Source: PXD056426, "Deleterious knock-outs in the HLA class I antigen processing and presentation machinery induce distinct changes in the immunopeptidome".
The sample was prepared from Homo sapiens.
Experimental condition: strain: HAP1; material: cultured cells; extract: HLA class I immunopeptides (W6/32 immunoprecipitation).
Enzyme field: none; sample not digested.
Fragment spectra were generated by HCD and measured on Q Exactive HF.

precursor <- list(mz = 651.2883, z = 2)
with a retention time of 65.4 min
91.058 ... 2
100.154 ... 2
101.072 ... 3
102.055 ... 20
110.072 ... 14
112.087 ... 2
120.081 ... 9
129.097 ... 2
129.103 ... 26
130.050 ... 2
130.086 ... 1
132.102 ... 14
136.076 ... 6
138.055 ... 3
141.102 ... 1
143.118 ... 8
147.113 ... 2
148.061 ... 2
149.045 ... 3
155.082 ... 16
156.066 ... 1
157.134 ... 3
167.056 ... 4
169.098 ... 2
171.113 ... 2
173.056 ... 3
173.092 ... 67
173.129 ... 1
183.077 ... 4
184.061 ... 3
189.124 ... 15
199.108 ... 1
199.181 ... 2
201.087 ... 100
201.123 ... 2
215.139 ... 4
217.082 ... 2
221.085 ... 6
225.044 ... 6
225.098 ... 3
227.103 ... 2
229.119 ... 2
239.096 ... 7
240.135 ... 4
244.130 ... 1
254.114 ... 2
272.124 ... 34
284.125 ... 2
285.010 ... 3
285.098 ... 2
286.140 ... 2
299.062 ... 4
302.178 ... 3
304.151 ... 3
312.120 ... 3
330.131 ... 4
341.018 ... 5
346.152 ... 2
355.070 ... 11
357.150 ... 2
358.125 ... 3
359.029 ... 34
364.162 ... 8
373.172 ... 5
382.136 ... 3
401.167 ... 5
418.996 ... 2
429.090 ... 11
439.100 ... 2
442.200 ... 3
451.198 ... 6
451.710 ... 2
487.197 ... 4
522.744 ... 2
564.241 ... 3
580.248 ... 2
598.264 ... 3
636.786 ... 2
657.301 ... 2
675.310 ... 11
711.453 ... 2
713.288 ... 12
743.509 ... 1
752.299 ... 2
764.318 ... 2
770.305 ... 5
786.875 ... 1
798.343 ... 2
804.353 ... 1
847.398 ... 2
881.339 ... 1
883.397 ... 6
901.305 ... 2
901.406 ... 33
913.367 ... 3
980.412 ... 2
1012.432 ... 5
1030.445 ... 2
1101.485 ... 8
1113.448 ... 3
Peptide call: AEAEPEHSFDGL (confidence 0.99)
Molecular formula: C56H80N14O22
Backbone bonds with an ion: 9 of 11
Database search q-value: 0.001
Neutral mass: 1300.562 Da
Fragment assignments: 102.055 (E immonium), 110.072 (H immonium), 120.081 (F immonium), 132.102 (y1), 171.113 (y2-H2O), 173.056 (DG internal), 173.092 (a2), 183.077 (b2-H2O), 189.124 (y2), 199.108 (EP-CO internal), 201.087 (b2), 225.098 (HS internal), 227.103 (EP internal), 244.130 (a3), 254.114 (b3-H2O), 272.124 (b3), 286.140 (y3-H2O), 304.151 (y3), 312.120 (EAE-H2O internal), 330.131 (EAE internal), 346.152 (PEH-H2O internal), 364.162 (PEH internal), 373.172 (a4), 401.167 (b4), 442.200 (y8-H2O 2+), 487.197 (HSFD internal), 598.264 (PEHSF internal), 657.301 (y6-H2O), 675.310 (y6), 713.288 (PEHSFD internal), 764.318 (b7), 804.353 (y7), 883.397 (y8-H2O), 901.406 (y8), 980.412 (b9-H2O), 1012.432 (y9-H2O), 1030.445 (y9), 1101.485 (y10), 1113.448 (b10)